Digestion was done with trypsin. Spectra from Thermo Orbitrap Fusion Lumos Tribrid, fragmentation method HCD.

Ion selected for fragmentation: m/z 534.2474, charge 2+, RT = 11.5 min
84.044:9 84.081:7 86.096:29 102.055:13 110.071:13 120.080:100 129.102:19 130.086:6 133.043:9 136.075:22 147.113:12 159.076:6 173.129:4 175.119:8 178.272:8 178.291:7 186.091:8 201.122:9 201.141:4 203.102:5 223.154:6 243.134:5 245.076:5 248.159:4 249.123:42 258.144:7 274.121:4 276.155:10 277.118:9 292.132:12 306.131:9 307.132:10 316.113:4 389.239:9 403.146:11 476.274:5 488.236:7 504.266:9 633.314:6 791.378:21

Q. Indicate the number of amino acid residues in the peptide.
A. Residues: 9.

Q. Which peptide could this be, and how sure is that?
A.
  FESAEDLEK: 99%

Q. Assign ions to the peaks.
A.
imm. E-H2O 84.044
imm. K-NH3 84.081
imm. L/I 86.096
imm. E 102.055
imm. F 120.080
y1-H2O 129.102
y1-NH3 130.086
y1 147.113
int(SA) 159.076
int(LE) 243.134
int(ED) 245.076
a2 249.123
y2-H2O 258.144
y2 276.155
b2 277.118
int(AED) 316.113
y3 389.239
int(SAED) 403.146
y4 504.266
y5 633.314
y7 791.378

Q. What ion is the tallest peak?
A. Ion: imm. F. m/z: 120.080. Corresponds to the immonium ion of phenylalanine.